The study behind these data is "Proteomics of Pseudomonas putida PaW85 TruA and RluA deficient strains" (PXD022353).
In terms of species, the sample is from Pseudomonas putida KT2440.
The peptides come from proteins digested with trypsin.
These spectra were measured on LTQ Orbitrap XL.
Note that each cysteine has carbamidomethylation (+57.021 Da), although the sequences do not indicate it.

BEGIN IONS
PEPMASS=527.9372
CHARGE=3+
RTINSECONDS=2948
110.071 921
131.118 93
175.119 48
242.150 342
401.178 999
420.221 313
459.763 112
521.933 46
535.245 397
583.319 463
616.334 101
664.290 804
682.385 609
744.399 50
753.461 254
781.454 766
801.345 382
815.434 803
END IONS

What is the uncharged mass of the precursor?
Take the m/z, subtract 1.00728, multiply what remains by 3, and you get 1580.790 Da.

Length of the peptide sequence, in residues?
Length: 14 residues.

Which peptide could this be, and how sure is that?
TRVPEVVHEDGTSR
How sure: very high

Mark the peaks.
| m/z | ion |
|---|---|
| 401.18 | y7^2 |
| 110.07 | imm H |
| 664.29 | y6 |
| 781.45 | b7 |
| 682.39 | b6 |
| 583.32 | b5 |
| 535.25 | y5 |
| 801.35 | y7 |
| 420.22 | y4 |
| 753.46 | a7 |
| 459.76 | b8^2 |
| 175.12 | y1 |
| 521.93 | prec-H2O^3 |

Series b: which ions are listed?
b5, b6, b7 and b8.

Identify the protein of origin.
Carbamoyltransferase (PP_4944, Q88D83), residues 494 to 507.